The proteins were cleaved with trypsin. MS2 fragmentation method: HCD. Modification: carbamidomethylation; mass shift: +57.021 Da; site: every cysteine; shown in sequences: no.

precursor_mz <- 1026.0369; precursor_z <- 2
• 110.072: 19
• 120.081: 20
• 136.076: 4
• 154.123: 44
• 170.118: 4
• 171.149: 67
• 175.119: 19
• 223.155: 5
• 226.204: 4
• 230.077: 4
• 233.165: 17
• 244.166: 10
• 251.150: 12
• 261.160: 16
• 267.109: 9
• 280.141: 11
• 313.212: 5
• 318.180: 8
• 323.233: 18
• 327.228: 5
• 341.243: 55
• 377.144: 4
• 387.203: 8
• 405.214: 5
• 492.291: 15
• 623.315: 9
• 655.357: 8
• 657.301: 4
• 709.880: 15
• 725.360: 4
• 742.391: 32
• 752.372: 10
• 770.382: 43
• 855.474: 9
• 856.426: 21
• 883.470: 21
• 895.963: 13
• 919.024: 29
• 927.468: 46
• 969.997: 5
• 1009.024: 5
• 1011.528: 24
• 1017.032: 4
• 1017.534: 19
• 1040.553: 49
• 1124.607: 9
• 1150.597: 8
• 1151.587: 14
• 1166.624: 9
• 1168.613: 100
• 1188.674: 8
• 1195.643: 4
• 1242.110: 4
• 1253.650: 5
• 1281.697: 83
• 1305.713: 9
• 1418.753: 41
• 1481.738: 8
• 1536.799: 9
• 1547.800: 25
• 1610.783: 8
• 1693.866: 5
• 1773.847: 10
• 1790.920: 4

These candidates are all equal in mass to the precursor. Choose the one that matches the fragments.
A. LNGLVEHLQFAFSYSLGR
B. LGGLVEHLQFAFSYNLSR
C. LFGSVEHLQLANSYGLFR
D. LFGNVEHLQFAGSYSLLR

Answer: C, LFGSVEHLQLANSYGLFR. Totals of matched b and y ions: 1 for A, 1 for B, 22 for C and 5 for D.

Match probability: 0.99
Peak annotations: 110.072 is H immonium; 120.081 is F immonium; 136.076 is Y immonium; 175.119 is y1+; 223.155 is int HL-CO; 233.165 is a2+; 251.150 is int HL; 261.160 is b2+; 267.109 is int EH; 318.180 is b3+; 387.203 is b4-H2O+; 405.214 is b4+; 492.291 is y4+; 655.357 is y5+; 709.880 is y12++; 725.360 is y6-NH3+; 742.391 is y6+; 752.372 is b7-H2O+; 770.382 is b7+; 855.474 is a8+; 856.426 is y7+; 883.470 is b8+; 895.963 is y16++; 927.468 is y8+; 1011.528 is b9+; 1017.032 is precursor-H2O++; 1017.534 is precursor-NH3++; 1040.553 is y9+; 1124.607 is b10+; 1150.597 is y10-H2O+; 1151.587 is y10-NH3+; 1168.613 is y10+; 1195.643 is b11+; 1281.697 is y11+; 1418.753 is y12+; 1547.800 is y13+; 1790.920 is y16+